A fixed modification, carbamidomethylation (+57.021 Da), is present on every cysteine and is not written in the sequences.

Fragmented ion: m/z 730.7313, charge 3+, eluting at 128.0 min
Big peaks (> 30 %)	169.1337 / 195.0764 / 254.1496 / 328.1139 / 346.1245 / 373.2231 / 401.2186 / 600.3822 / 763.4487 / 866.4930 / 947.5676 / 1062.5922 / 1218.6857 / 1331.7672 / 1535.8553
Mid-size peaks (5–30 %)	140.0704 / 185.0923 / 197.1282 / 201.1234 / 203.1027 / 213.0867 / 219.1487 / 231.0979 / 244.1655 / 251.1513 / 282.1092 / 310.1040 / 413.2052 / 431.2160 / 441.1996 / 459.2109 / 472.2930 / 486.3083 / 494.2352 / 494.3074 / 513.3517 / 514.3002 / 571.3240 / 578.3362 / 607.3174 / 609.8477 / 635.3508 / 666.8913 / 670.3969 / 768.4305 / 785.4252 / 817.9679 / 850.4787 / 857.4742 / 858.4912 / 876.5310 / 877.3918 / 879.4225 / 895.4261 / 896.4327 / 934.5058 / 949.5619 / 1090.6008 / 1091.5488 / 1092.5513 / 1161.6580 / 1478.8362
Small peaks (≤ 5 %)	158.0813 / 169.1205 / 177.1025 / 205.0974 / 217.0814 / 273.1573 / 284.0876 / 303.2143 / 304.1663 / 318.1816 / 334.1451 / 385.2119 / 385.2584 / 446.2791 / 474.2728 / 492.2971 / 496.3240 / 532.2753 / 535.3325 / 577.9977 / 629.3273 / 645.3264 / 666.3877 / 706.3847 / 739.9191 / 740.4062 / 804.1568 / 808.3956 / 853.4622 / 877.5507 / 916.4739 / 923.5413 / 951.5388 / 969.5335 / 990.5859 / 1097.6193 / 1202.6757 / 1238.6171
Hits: {"ETDLPVGFIGVDALYSPIRK": 0.99}
Theoretical neutral mass: 2189.1732 Da
Intensity explained: 66%
Source protein: DNA-directed RNA polymerase subunit alpha (rpoA, Q6MJ36)
Species: Bdellovibrio bacteriovorus
Neutral mass: 2189.172 Da
Order not fixed by the main ion series: E1-T2, P17-I18, R19-K20
Ion assignments:
303.2143	y2
513.3517	y4
600.3822	y5
763.4487	y6
876.5310	y7
947.5676	y8
1062.5922	y9
1161.6580	y10
1218.6857	y11
609.8477	y11++
1331.7672	y12
666.3877	y12++
1478.8362	y13
739.9191	y13++
1535.8553	y14
768.4305	y14++
817.9679	y15++
866.4930	y16++
231.0979	b2
346.1245	b3
459.2109	b4
496.3240	y4-NH3
373.2231	y6-H2O++
213.0867	b2-H2O
328.1139	b3-H2O
441.1996	b4-H2O
203.1027	a2
431.2160	a4
169.1337	internal PV-CO
177.1025	internal GF-CO
185.0923	internal SP
197.1282	internal PV
205.0974	internal GF
217.0814	internal TD
254.1496	internal PVG
304.1663	internal VGF
318.1816	internal GFI
401.2186	internal PVGF
514.3002	internal PVGFI
571.3240	internal PVGFIG

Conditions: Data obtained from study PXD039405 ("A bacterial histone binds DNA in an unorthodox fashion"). Recorded for this sample: organism: Bdellovibrio bacteriovorus; material: cells; extract: whole cell extract; method: Q Exactive, HCD, 120 min gradient. enzyme=trypsin. Fragmentation type: HCD.